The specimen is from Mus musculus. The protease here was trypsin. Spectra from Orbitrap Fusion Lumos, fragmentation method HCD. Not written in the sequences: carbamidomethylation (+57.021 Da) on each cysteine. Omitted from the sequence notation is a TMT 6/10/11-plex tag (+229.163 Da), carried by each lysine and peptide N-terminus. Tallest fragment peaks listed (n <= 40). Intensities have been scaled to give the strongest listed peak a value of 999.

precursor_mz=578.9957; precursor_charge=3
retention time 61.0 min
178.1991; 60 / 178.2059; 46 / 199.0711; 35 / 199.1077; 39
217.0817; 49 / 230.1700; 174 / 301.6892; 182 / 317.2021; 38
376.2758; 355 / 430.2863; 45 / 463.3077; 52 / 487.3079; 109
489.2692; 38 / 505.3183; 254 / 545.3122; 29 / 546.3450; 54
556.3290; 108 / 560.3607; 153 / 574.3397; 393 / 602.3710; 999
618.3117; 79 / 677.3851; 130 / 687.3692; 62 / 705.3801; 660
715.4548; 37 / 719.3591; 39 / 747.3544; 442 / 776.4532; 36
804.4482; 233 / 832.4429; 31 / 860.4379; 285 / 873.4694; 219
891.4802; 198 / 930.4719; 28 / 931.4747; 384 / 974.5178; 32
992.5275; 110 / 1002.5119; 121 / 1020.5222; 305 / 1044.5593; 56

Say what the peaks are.
376.28 -> y1, 505.32 -> y2, 602.37 -> y3, 301.69 -> y3²⁺, 715.45 -> y4, 317.20 -> b1, 430.29 -> b2, 487.31 -> b3, 574.34 -> b4, 705.38 -> b5, 804.45 -> b6, 891.48 -> b7, 1020.52 -> b8, 556.33 -> b4-H2O, 687.37 -> b5-H2O, 873.47 -> b7-H2O, 1002.51 -> b8-H2O, 546.35 -> a4, 677.39 -> a5, 776.45 -> a6, 992.53 -> a8, 199.07 -> internal-SE-H2O, 217.08 -> internal-SE, 230.17 -> cleaved tag

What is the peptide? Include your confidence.
SLGSMVSEIPEK
Estimated probability: 99%
Also possible: -

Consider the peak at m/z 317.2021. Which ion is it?
The peak at m/z 317.2021 belongs to b1, i.e. the first residue (S), charge 1+.

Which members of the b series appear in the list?
b1, b2, b3, b4, b5, b6, b7 and b8.